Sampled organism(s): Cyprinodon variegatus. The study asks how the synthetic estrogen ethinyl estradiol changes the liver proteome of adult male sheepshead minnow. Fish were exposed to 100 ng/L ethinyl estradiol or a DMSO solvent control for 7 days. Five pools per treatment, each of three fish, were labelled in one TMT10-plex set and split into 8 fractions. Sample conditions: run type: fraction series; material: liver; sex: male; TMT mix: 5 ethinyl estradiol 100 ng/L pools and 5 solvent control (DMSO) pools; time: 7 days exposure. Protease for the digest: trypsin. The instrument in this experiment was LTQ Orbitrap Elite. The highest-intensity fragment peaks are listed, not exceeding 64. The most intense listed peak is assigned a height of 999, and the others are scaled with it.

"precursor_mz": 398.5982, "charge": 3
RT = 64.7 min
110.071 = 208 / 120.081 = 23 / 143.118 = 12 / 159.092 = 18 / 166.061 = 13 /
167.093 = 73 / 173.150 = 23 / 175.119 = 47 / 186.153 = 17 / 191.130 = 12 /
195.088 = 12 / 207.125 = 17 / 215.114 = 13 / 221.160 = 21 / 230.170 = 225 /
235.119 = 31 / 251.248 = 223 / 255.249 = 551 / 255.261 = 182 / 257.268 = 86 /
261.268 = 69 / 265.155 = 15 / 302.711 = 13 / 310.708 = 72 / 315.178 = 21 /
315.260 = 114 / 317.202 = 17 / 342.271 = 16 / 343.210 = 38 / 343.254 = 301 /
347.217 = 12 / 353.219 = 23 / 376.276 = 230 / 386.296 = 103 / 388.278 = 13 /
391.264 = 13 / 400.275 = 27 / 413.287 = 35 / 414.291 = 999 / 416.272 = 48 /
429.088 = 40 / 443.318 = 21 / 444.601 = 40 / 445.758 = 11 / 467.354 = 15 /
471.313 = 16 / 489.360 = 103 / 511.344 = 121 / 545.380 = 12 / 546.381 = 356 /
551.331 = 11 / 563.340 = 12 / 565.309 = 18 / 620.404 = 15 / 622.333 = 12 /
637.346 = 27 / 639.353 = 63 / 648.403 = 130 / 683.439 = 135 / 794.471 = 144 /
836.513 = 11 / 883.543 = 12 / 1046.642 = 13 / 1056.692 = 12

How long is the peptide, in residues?
A total of 7 residues.

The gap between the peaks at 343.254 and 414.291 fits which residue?
The interval measures 71.037 and matches alanine (A), residue mass 71.037.

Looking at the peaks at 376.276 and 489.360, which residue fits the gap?
Between the peaks lies a gap of 113.084, matching leucine or isoleucine (L/I), for which the residue mass is 113.084.

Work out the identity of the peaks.
- y1, 376.276
- y2, 489.360
- y3, 546.381
- y4, 683.439
- b1, 343.254
- b2, 414.291
- b3, 511.344
- b4, 648.403
- b5 2+, 353.219
- a1, 315.260
- a2, 386.296
- a4, 620.404
- int. HG-CO, 167.093
- int. HG, 195.088
- int. PH-CO, 207.125
- int. PH, 235.119
- imm. H, 110.071
- cleaved tag, 230.170

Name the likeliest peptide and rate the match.
  [+229.1629]-LAPHGIK[+229.1629]	secure

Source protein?
Fatty acid synthase (A0A3Q2DYF7), residues 1134 to 1140; number of other genes with the same peptide: 1.